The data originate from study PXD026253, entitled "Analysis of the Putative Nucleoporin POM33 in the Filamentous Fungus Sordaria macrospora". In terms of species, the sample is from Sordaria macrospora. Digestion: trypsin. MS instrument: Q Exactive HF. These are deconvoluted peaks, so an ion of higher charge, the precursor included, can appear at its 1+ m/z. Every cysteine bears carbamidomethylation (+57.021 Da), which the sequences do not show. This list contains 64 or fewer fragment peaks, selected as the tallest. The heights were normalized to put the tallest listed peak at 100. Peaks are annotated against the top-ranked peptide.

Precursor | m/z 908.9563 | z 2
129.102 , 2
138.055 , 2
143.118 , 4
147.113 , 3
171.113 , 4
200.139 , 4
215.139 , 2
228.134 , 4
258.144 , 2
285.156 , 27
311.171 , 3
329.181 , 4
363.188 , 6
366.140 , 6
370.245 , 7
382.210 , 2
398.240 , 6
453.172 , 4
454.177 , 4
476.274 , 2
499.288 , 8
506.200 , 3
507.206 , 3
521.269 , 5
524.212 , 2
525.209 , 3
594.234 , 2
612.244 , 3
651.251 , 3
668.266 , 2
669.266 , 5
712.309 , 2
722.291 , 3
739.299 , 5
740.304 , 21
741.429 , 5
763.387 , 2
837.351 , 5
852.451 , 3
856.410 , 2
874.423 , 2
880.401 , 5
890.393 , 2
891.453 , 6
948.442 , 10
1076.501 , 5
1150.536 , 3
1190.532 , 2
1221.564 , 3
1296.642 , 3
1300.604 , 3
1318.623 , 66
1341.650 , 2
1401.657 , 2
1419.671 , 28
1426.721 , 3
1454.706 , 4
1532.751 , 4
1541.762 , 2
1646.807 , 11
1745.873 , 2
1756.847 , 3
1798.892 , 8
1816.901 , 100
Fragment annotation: 147.113 [y1], 363.188 [y3], 476.274 [y4], 1150.536 [y11], 1221.564 [y12], 1318.623 [y13], 1419.671 [y14], 1532.751 [y15], 1646.807 [y16], 1745.873 [y17], 171.113 [b2], 285.156 [b3], 398.240 [b4], 499.288 [b5], 948.442 [b10], 1076.501 [b11], 1341.650 [b14], 1541.762 [b16], 129.102 [y1-H2O], 258.144 [y2-H2O], 852.451 [y8-NH3], 1300.604 [y13-H2O], 1401.657 [y14-H2O], 143.118 [a2], 370.245 [a4], 1816.901 [p], 200.139 [int NI-CO], 215.139 [int IT], 228.134 [int NI], 311.171 [int NIT-H2O], 329.181 [int NIT]
Best hit: AVNITPAGSDQPPALSEK, carrying a sodium ion in place of a proton (+21.982 Da) at an undetermined site
Est. probability: 90%
From protein: OPT oligopeptide transporter (SMACR_03063, A0A8S8ZU29)
Position in protein: 9-26
Protein's organism: Sordaria macrospora